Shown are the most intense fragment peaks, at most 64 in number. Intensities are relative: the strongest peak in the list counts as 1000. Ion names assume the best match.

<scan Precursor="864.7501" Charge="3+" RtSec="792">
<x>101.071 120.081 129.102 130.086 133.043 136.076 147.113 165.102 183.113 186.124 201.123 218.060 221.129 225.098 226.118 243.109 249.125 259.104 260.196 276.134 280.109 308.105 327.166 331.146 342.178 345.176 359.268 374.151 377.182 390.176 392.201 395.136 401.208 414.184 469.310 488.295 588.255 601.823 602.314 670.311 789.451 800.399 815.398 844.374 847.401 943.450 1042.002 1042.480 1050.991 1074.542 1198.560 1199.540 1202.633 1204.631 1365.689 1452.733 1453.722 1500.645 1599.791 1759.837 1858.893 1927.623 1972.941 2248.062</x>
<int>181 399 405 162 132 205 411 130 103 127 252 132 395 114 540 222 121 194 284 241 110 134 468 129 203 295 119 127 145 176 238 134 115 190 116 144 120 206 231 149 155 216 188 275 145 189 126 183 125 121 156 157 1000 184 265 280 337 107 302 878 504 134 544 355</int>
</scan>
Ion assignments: 101.071 -> imm. Q, 120.081 -> imm. F, 129.102 -> y1-18, 130.086 -> y1-17, 133.043 -> imm. C(cam), 136.076 -> imm. Y, 147.113 -> y1, 183.113 -> internal VT-18, 201.123 -> internal VT, 221.129 -> internal TF-28, 226.118 -> b3-18, 243.109 -> internal QN, 249.125 -> internal TF, 260.196 -> y2, 276.134 -> internal FQ, 280.109 -> internal C[Carbamidomethyl]F-28, 308.105 -> internal C[Carbamidomethyl]F, 327.166 -> b4-18, 342.178 -> internal QNV, 345.176 -> b4, 359.268 -> y3, 374.151 -> internal NVC[Carbamidomethyl], 377.182 -> internal TFQ, 390.176 -> internal FQN, 395.136 -> internal C[Carbamidomethyl]FS, 601.823 -> y10(2+), 789.451 -> y7, 800.399 -> y13(2+), 815.398 -> b8-18, 1042.002 -> y17-18(2+), 1042.480 -> y17-17(2+), 1050.991 -> y17(2+), 1202.633 -> y10, 1365.689 -> y11, 1452.733 -> y12, 1599.791 -> y13, 1759.837 -> y14, 1858.893 -> y15, 1972.941 -> y16, 2248.062 -> y18
Rank 1: GSVTFQNVC[Carbamidomethyl]FSYPC[Carbamidomethyl]RPGFEVLK
Est. probability: 99%
Modifications: carbamidomethylation on C9 and carbamidomethylation on C14
Chemical formula: C117H174N30O33S2
Calculated monoisotopic mass: 2591.2301 Da
Precursor error: -0.6 ppm
Intensity explained: 74%
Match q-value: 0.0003

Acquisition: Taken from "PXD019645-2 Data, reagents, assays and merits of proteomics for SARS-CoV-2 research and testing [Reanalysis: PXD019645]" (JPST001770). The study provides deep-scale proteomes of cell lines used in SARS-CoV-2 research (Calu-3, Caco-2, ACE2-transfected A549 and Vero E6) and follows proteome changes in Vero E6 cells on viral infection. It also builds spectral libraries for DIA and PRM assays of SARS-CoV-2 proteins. Enzyme used for proteolysis: trypsin. Analysis was carried out on Orbitrap Fusion Lumos.